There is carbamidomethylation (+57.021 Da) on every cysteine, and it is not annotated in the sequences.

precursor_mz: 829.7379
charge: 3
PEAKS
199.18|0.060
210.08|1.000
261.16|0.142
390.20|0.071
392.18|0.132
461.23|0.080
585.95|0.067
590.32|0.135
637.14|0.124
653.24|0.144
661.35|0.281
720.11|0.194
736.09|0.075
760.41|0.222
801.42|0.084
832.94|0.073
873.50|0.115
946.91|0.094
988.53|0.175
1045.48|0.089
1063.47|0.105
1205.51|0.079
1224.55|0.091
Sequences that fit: no reliable match

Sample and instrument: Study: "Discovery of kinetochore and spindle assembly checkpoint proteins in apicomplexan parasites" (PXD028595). The sample originates from Plasmodium berghei anka. Sample details: strain: ANKA; extract: immunoprecipitation (on-bead digest). Data were collected on Q Exactive HF.